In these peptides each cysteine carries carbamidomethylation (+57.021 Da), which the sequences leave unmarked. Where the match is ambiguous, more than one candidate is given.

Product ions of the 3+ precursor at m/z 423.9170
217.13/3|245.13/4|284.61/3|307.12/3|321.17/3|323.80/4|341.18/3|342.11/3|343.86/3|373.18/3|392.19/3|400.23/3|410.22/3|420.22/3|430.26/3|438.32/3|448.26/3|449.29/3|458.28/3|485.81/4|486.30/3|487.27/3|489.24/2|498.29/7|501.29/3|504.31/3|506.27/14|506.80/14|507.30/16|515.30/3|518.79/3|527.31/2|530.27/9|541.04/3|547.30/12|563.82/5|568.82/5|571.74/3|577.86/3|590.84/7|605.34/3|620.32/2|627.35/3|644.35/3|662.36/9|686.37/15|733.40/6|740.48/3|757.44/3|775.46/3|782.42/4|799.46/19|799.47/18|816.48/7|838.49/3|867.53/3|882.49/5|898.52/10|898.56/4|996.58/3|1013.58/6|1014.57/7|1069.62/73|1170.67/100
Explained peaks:
245.13 int. PF
400.23 y6-NH3++
458.28 y7++
498.29 y8-NH3++
506.80 y8++
507.30 y8++ 13C
530.27 y4-NH3+
547.30 y4+
686.37 y5-NH3+
799.46 y6-NH3+
816.48 y6+
898.52 y7-NH3+
1069.62 y9+
1170.67 y10+
Peptide: VTGPVLRPFQR
Posterior probability: 99%
Other candidates: n/a
Formula: C58H96N18O14 | Theoretical neutral mass: 1268.7353 Da | Explained intensity: 60% | Protein match: YGGT family membrane protein (CCNA_03736, A0A0H3CCC2) | Protein's organism: Caulobacter vibrioides | Precursor neutral mass: 1268.729 Da | Order not fixed by the main ion series: L6-R7, P8-R11

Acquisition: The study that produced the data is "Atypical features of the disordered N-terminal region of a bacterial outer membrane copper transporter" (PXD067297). The sample material stems from Caulobacter vibrioides NA1000. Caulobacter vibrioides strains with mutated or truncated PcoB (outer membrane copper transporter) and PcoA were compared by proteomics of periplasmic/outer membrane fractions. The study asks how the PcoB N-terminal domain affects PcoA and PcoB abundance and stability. Proteins were proteolysed with trypsin. Acquisition was done on timsTOF Pro.